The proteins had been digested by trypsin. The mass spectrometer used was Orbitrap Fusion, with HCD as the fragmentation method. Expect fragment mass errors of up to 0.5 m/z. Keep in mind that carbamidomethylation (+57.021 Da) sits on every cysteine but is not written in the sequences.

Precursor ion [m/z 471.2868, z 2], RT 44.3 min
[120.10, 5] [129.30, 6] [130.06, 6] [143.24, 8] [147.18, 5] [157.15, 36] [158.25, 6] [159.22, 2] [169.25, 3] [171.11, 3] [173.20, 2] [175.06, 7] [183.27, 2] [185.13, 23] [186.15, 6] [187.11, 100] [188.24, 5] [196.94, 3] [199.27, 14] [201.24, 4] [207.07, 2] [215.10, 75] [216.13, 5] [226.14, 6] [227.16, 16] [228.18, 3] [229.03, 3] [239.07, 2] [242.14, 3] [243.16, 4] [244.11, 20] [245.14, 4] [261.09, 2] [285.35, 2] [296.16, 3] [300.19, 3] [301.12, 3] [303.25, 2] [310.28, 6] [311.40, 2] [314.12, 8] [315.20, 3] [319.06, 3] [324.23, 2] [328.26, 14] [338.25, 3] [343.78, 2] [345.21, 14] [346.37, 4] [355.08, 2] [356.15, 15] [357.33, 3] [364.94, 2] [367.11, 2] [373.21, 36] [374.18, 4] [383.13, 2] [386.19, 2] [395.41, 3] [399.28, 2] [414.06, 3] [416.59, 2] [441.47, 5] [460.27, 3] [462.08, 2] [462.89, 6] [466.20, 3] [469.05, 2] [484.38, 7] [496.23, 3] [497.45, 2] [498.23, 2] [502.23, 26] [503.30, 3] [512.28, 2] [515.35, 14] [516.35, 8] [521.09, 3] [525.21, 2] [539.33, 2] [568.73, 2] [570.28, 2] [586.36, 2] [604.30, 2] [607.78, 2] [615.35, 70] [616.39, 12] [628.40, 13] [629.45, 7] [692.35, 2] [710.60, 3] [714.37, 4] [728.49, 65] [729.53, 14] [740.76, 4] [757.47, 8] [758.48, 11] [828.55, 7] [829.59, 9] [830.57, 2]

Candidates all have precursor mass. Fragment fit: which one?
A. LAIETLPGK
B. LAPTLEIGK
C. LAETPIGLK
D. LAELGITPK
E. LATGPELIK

Candidate D, LAELGITPK. Totals of matched b and y ions: 7 for A, 6 for B, 9 for C, 11 for D and 8 for E.

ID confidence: 99%
Interpreted peaks: y1-NH3 = 130.06 | y1 = 147.18 | a2 = 157.15 | b2 = 185.13 | y2-H2O = 226.14 | y2-NH3 = 227.16 | y2 = 244.11 | b3-H2O = 296.16 | b3 = 314.12 | y3-NH3 = 328.26 | y3 = 345.21 | y5 = 515.35 | y6 = 628.40 | y6 iso1 = 629.45 | y7 = 757.47 | y8 = 828.55